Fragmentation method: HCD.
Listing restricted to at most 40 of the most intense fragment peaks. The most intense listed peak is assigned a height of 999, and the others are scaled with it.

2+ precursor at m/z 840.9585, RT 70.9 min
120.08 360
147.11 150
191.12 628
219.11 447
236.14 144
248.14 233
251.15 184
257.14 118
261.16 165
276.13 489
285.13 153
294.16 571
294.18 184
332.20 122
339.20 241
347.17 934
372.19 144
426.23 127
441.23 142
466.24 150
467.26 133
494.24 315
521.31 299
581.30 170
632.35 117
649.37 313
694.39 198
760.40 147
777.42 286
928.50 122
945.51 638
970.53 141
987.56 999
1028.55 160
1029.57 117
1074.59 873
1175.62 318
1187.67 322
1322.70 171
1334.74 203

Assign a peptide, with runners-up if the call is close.
AFQFLSPLQQNLFK
Estimated probability: 0.99
Alternatives: none

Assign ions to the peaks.
y1 (147.11), y2 (294.18), y4 (521.31), y5 (649.37), y6 (777.42), y8 (987.56), y9 (1074.59), y10 (1187.67), y11 (1334.74), b2 (219.11), b3 (347.17), b4 (494.24), y6-NH3 (760.40), y8-NH3 (970.53), a2 (191.12), a4 (466.24), internal-FQ-CO (248.14), internal-FL (261.16), internal-FQ (276.13), internal-PLQ (339.20), internal-SPLQ (426.23), internal-PLQQ (467.26), internal-PLQQN (581.30), internal-PLQQNL (694.39), F immonium (120.08)